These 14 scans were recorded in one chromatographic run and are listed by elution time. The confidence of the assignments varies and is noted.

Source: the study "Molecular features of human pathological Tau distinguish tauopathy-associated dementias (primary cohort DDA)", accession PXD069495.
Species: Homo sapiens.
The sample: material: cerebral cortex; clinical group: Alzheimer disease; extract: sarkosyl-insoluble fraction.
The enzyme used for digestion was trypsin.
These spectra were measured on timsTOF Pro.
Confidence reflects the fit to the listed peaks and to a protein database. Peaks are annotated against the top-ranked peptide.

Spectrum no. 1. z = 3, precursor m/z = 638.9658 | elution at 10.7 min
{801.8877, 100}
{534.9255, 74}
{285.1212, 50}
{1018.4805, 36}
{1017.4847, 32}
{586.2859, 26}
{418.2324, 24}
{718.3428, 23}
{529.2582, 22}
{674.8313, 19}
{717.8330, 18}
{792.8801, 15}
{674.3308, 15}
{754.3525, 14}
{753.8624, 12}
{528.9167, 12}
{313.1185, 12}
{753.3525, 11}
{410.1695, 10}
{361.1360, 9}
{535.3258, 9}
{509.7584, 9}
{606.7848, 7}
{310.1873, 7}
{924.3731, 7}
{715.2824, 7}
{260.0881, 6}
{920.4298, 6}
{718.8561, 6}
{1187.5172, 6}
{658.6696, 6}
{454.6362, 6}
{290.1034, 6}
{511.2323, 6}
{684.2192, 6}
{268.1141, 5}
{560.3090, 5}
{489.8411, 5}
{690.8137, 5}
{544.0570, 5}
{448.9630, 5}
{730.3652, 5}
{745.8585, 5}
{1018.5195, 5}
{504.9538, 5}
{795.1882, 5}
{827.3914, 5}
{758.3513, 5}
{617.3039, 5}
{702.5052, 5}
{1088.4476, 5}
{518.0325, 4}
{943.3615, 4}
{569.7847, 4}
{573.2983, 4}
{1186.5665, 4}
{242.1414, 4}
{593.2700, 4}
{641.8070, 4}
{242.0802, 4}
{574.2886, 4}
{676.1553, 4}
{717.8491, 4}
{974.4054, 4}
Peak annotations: y4 at 418.2324, y6 +AA at 560.3090, y10 at 920.4298, y11 +P at 1017.4847, y12++ +K at 573.2983, y14++ +DS at 674.3308, y15++ +S at 717.8330, y16++ +A at 753.3525, y17++ +P at 801.8877, b3 +S[-18.0106]DG at 242.0802, b4 +A at 313.1185, b5 +P at 410.1695, y17-H2O++ at 792.8801, a4 at 285.1212, internal-ASDS at 361.1360, internal-PASDSK at 586.2859, y14++ isotope at 674.8313, y11 isotope at 1018.4805
Possible sequences:
1. S[-18.0106]DGAPASDSKPGSSEAAPSSK 0.40
2. SD[-18.0106]GAPASDSKPGSSEAAPSSK 0.40
The peaks do not settle the modification site.
Species: Homo sapiens

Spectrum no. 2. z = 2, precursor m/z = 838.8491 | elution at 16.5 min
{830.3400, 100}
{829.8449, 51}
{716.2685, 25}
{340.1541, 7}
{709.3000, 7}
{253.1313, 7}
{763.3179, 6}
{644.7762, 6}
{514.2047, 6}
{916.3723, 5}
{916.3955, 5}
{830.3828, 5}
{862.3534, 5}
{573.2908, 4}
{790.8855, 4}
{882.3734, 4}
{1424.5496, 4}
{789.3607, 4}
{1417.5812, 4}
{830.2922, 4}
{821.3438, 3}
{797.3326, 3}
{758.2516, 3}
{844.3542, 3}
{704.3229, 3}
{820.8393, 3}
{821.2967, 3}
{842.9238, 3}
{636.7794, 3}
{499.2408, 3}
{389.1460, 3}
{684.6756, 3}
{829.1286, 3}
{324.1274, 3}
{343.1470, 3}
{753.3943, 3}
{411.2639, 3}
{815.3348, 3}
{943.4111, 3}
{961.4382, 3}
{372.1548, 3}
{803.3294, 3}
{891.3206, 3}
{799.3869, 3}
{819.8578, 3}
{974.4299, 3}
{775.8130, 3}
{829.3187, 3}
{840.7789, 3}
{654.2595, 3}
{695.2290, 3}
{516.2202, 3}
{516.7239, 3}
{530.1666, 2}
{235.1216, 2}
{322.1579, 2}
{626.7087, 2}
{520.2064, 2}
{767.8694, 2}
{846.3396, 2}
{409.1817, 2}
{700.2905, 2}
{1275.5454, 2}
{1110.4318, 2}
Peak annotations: y2 +PH at 253.1313, y4 +C[+71.0371]S at 514.2047, y6 +SD at 716.2685, y7 +V at 815.3348, y8 +T at 916.3723, y11++ +KDE at 644.7762, y12 +E at 1417.5812, y12++ at 709.3000, b3 +QME at 389.1460, b7 at 862.3534, b8 +V at 961.4382, b12 at 1424.5496, y7-H2O at 797.3326, y12-H2O++ at 700.2905, b4-H2O at 499.2408, b7-H2O at 844.3542, b8-H2O at 943.4111, b9-NH3++ at 516.2202, prec-H2O++ at 829.8449, prec-NH3++ at 830.3400, b9-NH3++ isotope at 516.7239
Possible sequences:
1. QMEKDETVSDC[+71.0371]SPH 0.99
Modifications: propionamide on C11
Precursor mass error: +1.1 ppm
Species: Homo sapiens
Specificity: one end was not made by the enzyme

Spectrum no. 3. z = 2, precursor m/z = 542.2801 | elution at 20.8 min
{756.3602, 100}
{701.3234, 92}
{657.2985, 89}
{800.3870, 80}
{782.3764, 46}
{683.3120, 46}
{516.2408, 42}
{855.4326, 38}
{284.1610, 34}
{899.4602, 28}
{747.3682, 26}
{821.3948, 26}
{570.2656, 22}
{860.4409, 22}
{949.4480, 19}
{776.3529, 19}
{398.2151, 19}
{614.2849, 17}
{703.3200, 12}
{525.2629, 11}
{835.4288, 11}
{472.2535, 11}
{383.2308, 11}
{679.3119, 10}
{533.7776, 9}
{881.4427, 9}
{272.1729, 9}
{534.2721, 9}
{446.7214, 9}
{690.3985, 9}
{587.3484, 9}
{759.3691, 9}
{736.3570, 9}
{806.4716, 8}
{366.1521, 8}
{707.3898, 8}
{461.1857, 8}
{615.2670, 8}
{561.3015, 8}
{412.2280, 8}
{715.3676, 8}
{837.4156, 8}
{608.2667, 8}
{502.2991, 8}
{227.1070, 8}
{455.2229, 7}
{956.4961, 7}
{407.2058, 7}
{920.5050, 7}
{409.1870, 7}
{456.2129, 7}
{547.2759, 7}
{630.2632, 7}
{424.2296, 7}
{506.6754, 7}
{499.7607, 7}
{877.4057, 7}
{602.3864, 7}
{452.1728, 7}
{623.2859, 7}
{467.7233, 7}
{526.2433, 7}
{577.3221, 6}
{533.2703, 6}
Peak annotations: y2 +PR at 272.1729, y6 at 614.2849, y7 +S at 701.3234, y8 +V at 800.3870, y9 +V at 899.4602, b3 +SPV at 284.1610, b4 +V at 383.2308, y4-H2O at 424.2296, y7-H2O at 683.3120, y8-H2O at 782.3764, y9-H2O at 881.4427, prec-H2O++ at 533.2703
Possible sequences:
1. SPVVSGDT[-18.0106]SPR 0.45
2. SPVVSGDTS[-18.0106]PR 0.30
3. SPVVSGD[-18.0106]TSPR 0.15
The peaks do not settle the modification site.
Species: Homo sapiens

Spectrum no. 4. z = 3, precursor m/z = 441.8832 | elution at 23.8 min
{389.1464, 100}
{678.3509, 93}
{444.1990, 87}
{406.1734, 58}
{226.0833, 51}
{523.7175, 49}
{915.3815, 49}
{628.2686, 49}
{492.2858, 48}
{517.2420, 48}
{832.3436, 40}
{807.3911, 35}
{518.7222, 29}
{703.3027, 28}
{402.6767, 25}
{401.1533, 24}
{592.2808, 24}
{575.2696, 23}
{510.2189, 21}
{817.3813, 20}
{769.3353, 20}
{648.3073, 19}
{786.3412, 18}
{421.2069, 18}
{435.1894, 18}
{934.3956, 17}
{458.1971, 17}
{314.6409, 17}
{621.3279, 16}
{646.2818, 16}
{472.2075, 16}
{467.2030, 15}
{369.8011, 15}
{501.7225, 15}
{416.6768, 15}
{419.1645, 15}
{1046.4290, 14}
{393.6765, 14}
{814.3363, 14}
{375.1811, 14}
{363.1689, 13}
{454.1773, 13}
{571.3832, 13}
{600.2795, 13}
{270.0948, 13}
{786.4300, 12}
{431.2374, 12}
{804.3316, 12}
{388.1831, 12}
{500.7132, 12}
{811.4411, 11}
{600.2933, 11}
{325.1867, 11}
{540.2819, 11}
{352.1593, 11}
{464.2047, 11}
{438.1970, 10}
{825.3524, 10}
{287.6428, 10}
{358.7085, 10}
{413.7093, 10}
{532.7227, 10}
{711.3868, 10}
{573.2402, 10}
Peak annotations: y4 at 492.2858, y5 +E at 621.3279, y6 +G at 678.3509, y7 +E at 807.3911, b2 +QD[-18.0106] at 226.0833, b3 +Y at 389.1464, b4 +K at 517.2420, b5 +E at 646.2818, b6 +G at 703.3027, b6++ at 352.1593, b7 +E at 832.3436, b7++ at 416.6768, b9++ +MT at 532.7227, b5-H2O at 628.2686, b5-H2O++ at 314.6409, b7-H2O at 814.3363, b9-H2O at 1046.4290, b9-H2O++ at 523.7175, internal-YKE at 421.2069
Possible sequences:
1. QD[-18.0106]YKEGEMTLK 0.85
Modifications: dehydration on D2
Precursor mass error: +7.6 ppm
Species: Homo sapiens

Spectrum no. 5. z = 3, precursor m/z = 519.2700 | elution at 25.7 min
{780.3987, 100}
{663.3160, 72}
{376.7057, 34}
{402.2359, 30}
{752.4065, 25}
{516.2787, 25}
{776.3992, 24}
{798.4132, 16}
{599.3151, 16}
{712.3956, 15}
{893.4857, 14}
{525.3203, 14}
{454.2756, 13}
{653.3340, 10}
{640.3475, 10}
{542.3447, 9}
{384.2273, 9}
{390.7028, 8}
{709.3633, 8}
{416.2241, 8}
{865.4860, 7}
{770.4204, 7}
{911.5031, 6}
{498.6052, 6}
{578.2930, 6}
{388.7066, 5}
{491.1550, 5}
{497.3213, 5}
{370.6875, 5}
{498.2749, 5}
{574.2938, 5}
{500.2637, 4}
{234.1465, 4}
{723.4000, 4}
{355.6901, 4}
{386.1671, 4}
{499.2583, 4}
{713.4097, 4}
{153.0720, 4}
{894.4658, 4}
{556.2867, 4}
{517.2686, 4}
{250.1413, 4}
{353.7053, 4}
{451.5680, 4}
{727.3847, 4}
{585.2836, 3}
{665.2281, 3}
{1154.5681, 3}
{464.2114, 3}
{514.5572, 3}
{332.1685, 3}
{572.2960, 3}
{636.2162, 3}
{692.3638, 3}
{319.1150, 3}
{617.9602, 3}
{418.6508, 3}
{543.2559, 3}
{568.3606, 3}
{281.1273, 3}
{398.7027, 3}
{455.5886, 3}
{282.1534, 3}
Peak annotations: y2 +SK at 234.1465, y4 +PA at 402.2359, y5 +N at 516.2787, y6 +M[+15.9949] at 663.3160, y7 +I at 776.3992, y7++ at 388.7066, b4 at 454.2756, b5 +A at 525.3203, b6 +D at 640.3475, b7 +S[-18.0106] at 709.3633, b8 +A at 780.3987, b8++ at 390.7028, b9 +I at 893.4857, b11 +M[+15.9949]N at 1154.5681, y4-H2O at 384.2273, y5-H2O at 498.2749, y5-NH3 at 499.2583, y6-CH4SO at 599.3151, y7-CH4SO at 712.3956, y11-NH3++ at 543.2559, a5 at 497.3213, a8 at 752.4065, a9 at 865.4860
Possible sequences:
1. RPISADS[-18.0106]AIM[+15.9949]NPASK 0.80

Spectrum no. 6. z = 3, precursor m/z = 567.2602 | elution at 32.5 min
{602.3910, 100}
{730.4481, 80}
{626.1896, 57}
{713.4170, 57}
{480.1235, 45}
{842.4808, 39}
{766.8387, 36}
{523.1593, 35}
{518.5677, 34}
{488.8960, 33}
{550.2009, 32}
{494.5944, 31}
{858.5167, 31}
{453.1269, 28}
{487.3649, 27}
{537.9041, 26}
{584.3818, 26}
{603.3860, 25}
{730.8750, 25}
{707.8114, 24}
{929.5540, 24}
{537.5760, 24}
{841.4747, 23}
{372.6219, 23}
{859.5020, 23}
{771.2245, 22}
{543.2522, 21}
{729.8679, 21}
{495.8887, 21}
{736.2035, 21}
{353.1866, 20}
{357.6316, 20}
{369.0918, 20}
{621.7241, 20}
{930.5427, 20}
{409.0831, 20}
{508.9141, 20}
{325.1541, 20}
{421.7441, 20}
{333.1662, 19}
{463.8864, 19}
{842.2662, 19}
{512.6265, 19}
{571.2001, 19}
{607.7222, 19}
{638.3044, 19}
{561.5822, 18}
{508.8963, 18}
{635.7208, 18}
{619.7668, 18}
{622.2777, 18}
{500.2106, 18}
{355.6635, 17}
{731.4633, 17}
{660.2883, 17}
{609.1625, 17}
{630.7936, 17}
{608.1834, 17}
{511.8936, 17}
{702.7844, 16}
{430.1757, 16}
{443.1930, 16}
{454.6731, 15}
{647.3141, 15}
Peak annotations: y4 at 487.3649, y5 +D at 602.3910, y6 +Q at 730.4481, y7 +Q at 858.5167, y8 +A at 929.5540, b7 at 771.2245, b8 +A at 842.2662, y5-H2O at 584.3818, y6-NH3 at 713.4170, y7-NH3 at 841.4747, prec-NH3+++ at 561.5822, internal-AQQD at 443.1930
Possible sequences:
1. APGAEEYAQQDVLKK + an iron(III) ion in place of three protons (+52.911 Da) (site open) 0.40

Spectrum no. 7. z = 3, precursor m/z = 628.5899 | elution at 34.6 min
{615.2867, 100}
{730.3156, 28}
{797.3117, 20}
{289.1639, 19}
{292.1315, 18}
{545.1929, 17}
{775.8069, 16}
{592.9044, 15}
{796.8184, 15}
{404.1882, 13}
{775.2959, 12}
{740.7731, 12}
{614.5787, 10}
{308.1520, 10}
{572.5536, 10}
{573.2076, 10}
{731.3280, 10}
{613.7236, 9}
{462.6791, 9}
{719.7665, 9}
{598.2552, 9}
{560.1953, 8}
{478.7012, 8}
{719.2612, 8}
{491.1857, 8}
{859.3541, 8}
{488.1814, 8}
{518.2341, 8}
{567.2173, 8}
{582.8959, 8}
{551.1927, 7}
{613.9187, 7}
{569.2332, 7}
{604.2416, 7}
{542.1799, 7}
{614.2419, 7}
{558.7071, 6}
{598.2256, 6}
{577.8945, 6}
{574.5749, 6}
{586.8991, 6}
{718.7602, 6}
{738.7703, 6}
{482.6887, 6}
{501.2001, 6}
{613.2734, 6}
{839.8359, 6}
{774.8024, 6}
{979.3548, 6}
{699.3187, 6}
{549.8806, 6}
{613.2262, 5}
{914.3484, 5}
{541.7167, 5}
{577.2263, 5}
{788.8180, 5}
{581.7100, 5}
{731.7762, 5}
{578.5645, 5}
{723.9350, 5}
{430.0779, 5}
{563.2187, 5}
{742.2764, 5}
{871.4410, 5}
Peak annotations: y2 +NR at 289.1639, y3 +D at 404.1882, y4 +N at 518.2341, y5 +P at 615.2867, y5++ at 308.1520, y6 +D at 730.3156, y7 +E at 859.3541, y13++ at 796.8184, b2 +YQ at 292.1315, b7++ at 462.6791, b12++ at 740.7731, y4-NH3 at 501.2001, y5-NH3 at 598.2552, b12-H2O++ at 731.7762
Possible sequences:
1. YQLSIHETEDPNDNR with an iron(III) ion in place of three protons (+52.911 Da); the site is not settled 0.90
Species: Homo sapiens

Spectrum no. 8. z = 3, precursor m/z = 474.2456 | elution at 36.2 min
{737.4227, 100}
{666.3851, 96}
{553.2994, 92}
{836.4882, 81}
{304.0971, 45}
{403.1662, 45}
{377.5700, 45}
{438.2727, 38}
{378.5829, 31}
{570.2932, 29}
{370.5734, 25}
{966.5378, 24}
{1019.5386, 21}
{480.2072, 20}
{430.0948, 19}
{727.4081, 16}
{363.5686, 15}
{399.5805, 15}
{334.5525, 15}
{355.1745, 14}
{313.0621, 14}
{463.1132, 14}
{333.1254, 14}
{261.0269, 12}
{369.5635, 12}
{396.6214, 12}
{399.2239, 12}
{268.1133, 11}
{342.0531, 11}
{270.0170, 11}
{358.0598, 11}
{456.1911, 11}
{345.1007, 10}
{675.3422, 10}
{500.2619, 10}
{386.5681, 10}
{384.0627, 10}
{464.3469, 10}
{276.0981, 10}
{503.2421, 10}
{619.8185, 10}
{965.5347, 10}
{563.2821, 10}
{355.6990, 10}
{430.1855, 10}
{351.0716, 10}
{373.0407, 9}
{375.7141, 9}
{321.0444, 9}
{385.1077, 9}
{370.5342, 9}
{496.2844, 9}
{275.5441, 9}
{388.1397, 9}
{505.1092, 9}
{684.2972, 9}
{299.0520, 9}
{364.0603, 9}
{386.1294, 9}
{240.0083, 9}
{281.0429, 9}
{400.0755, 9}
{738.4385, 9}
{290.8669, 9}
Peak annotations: y3 +YKK at 438.2727, y4 +D at 553.2994, y5 +L at 666.3851, y6 +A at 737.4227, y7 +V at 836.4882, y8 +E at 965.5347, y9++ +C[+71.0371] at 570.2932, y10++ +V at 619.8185, b4 at 456.1911, b6 +EV at 684.2972, internal-VALD at 399.2239, internal-VC[+71.0371]E at 403.1662
Possible sequences:
1. [-18.0106]-EAVC[+71.0371]EVALDYKK 0.75

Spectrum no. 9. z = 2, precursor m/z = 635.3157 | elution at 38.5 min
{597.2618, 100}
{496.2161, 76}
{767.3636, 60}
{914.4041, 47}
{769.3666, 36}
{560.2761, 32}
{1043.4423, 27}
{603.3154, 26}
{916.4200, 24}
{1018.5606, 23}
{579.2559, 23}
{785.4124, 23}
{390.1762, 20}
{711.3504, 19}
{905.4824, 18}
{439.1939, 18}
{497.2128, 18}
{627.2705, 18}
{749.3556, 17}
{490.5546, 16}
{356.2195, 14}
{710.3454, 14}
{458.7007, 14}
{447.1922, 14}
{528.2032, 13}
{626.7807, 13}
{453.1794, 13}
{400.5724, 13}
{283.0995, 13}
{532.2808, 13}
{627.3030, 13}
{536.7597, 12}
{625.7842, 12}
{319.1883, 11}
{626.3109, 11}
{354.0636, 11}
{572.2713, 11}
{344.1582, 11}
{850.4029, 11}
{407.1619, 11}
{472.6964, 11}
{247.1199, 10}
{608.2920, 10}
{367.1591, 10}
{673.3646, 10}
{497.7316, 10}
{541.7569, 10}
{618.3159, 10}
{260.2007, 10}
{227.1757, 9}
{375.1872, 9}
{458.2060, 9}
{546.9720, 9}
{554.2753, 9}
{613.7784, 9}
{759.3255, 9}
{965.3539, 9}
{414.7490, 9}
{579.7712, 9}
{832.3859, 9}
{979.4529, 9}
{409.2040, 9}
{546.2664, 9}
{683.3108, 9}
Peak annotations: y4 at 439.1939, y5 +G at 496.2161, y6 +T at 597.2618, y7 +I at 710.3454, y8 +G at 767.3636, y9 +M[+15.9949] at 914.4041, y10 +E at 1043.4423, b2 +IL at 227.1757, b3 +E at 356.2195, b5 +M[+15.9949]G at 560.2761, b6 +I at 673.3646, y6-H2O at 579.2559, y8-H2O at 749.3556, y8-H2O++ at 375.1872, y9-CH4SO at 850.4029, y10-CH4SO at 979.4529, a5 at 532.2808, prec-CH4SO++ at 603.3154, prec-H2O++ at 626.3109, internal-LEM[+15.9949]G at 447.1922
Possible sequences:
1. ILEM[+15.9949]GITGPEGH 0.99
Modifications: oxidation on M4
Precursor mass error: +7.7 ppm
Species: Homo sapiens
Specificity: one end was not made by the enzyme

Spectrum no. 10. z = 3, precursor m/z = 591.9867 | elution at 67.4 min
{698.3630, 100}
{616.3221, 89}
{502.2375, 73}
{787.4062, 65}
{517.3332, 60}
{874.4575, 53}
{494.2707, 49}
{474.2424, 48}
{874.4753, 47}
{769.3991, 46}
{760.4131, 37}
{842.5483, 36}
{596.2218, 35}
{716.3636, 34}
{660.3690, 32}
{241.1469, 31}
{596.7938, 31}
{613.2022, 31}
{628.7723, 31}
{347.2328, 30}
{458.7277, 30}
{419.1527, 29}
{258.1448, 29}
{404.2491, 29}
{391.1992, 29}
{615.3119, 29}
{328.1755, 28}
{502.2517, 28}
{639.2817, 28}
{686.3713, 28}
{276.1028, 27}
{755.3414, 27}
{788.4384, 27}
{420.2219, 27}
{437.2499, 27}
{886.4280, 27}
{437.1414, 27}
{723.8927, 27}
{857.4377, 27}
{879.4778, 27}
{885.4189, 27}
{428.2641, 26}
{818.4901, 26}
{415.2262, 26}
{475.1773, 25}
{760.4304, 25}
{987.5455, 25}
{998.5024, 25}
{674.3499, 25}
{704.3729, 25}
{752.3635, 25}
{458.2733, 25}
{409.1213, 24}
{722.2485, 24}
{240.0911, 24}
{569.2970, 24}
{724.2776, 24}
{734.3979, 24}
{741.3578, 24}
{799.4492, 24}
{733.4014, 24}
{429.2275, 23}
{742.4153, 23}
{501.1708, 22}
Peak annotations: y3 +TVK at 347.2328, y4 +G at 404.2491, y5 +L at 517.3332, y7 +EN at 760.4131, y8 +N at 874.4575, y9 +L at 987.5455, y9++ at 494.2707, b4 at 502.2375, b5 +I at 615.3119, b6 +T at 716.3636, b7 +A at 787.4062, y7-H2O at 742.4153, y8-NH3 at 857.4377, y8-NH3++ at 429.2275, b6-H2O at 698.3630, b7-H2O at 769.3991, internal-GTV at 258.1448
Possible sequences:
1. [+27.9949]-LTMQITALNENLGTVK 0.70
2. LT[+27.9949]MQITALNENLGTVK 0.05
The peaks do not settle the modification site.

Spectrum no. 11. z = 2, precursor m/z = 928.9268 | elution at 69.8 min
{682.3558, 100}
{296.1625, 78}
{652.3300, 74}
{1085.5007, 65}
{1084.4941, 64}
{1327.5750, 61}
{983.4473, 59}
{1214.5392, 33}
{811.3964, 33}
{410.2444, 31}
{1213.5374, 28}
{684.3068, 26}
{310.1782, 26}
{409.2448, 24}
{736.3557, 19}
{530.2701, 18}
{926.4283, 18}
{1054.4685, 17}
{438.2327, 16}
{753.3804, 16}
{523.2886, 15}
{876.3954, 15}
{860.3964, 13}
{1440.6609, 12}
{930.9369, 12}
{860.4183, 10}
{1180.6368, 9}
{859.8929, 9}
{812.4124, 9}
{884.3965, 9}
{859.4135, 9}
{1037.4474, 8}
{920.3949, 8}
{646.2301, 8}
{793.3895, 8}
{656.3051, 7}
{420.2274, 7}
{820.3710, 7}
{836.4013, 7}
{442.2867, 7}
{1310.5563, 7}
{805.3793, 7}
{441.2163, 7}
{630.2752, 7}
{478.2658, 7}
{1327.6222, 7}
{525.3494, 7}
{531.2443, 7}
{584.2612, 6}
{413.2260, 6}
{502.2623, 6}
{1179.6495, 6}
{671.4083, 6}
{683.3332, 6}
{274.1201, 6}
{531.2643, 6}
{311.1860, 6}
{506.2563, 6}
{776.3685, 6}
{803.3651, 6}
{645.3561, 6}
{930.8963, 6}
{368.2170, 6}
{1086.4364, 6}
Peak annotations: y2 +YK at 310.1782, y3 +Q at 438.2327, y5 +PF at 682.3558, y6 +E at 811.3964, y7 +D at 926.4283, y8 +G at 983.4473, y9 +T at 1084.4941, y10 +E at 1213.5374, y11 +N at 1327.5750, y12 +L at 1440.6609, b4 at 530.2701, y3-H2O at 420.2274, y6-H2O at 793.3895, y11-NH3 at 1310.5563, prec-NH3++ at 920.3949, y9 isotope at 1085.5007, y10 isotope at 1214.5392
Possible sequences:
1. [+27.9949]-TC[+71.0371]LLNETGDEPFQYK 0.70
2. T[+27.9949]C[+71.0371]LLNETGDEPFQYK 0.15
The peaks do not settle the modification site.
Species: Homo sapiens

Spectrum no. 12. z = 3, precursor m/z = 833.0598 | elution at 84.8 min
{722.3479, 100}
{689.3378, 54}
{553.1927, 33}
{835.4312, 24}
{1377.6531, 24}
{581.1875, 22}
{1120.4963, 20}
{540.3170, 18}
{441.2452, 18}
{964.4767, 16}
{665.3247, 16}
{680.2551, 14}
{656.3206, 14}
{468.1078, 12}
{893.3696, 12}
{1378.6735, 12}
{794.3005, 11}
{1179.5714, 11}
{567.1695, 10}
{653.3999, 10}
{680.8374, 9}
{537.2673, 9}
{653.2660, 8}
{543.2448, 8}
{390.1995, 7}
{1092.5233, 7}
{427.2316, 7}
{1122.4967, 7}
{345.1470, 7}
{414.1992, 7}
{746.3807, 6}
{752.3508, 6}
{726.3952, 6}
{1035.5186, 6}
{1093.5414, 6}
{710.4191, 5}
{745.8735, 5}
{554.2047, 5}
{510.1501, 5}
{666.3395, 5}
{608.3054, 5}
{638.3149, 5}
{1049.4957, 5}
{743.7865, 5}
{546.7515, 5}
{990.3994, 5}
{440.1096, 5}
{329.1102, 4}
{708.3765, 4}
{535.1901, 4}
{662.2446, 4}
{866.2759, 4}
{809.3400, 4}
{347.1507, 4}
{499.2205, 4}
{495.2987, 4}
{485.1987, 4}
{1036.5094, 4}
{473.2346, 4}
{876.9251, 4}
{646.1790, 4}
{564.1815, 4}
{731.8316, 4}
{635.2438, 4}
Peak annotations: y4 at 390.1995, y5 +F at 537.2673, y6 +A at 608.3054, y7 +G at 665.3247, y8 +G at 722.3479, y9 +I at 835.4312, y10 +E at 964.4767, y11 +A at 1035.5186, y12 +G at 1092.5233, y13 +S at 1179.5714, y15 +PT at 1377.6531, y15++ at 689.3378, y16++ +I at 745.8735, b5 at 468.1078, b6 +I at 581.1875, b7 +V at 680.2551, b8 +N at 794.3005, b9 +V at 893.3696, b11 +NI at 1120.4963, b7-H2O at 662.2446, a5 at 440.1096, a6 at 553.1927, internal-PTSGA at 414.1992, internal-VNVN at 427.2316, internal-NVNI at 441.2452, internal-PTSGAE at 543.2448, y16++ isotope at 746.3807
Possible sequences:
1. GSDC[+47.9847]GIVNVNIPTSGAEIGGAFGGEK 0.85
Modifications: trioxidation on C4
Precursor mass error: +5.5 ppm
Species: Homo sapiens

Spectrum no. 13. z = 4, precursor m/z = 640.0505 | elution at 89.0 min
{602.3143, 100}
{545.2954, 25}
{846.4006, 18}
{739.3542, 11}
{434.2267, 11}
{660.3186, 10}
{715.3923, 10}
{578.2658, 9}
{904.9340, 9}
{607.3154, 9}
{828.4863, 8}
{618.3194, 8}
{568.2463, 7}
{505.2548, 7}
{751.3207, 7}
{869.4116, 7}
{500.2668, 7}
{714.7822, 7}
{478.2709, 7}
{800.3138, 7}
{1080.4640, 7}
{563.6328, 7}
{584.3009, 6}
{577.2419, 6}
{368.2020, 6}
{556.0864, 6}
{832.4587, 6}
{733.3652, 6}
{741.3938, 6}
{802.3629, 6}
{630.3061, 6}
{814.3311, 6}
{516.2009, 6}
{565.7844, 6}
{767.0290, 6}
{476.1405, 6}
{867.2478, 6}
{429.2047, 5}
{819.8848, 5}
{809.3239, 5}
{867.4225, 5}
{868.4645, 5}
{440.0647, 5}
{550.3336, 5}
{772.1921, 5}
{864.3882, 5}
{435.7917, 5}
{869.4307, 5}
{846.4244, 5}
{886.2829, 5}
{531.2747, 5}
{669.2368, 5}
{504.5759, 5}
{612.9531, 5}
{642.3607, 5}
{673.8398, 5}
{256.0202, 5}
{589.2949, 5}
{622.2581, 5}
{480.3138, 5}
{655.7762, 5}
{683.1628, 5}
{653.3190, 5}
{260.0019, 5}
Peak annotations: y4 at 434.2267, y5 +A at 505.2548, y6 +P at 602.3143, y7 +I at 715.3923, y8 +L at 828.4863, b5 at 589.2949, b7 +GS at 733.3652, b8 +I at 846.4244, y6-H2O at 584.3009, y11-NH3++ at 607.3154
Possible sequences:
1. AKPYEGSILEADC[+71.0371]DILIPAASEK + an iron(III) ion in place of three protons (+52.911 Da) (site open) 0.40

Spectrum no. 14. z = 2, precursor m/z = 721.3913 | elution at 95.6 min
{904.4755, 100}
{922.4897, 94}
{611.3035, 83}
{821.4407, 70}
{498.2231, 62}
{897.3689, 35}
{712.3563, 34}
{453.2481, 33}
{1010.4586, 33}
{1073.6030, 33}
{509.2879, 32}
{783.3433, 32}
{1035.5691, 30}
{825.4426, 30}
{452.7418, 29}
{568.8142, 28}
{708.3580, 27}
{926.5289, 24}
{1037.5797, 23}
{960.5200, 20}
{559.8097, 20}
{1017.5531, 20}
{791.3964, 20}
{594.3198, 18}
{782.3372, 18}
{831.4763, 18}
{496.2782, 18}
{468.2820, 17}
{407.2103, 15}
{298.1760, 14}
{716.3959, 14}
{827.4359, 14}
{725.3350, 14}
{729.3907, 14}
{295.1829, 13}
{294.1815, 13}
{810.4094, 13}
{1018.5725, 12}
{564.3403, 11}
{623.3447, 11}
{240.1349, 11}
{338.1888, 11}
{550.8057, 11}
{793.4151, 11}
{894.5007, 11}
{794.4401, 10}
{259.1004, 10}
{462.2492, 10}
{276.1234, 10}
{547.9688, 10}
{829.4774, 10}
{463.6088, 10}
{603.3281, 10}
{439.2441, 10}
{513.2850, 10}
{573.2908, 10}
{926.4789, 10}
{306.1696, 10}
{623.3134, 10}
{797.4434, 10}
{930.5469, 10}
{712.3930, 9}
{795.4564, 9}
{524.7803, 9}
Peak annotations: y3 +SSL at 306.1696, y4 +T at 407.2103, y8 at 831.4763, b5 at 496.2782, b6 +D at 611.3035, b7 +P at 708.3580, b8 +L at 821.4407, b9 +T at 922.4897, b10 +I at 1035.5691, y6-H2O at 603.3281, b9-H2O at 904.4755, b10-H2O at 1017.5531, a5 at 468.2820, prec-H2O++ at 712.3930, internal-PADVD at 498.2231
Possible sequences:
1. IPADVDPLTITSSL 0.99
Modifications: none
Precursor mass error: -2.2 ppm
Species: Homo sapiens
Specificity: one end was not made by the enzyme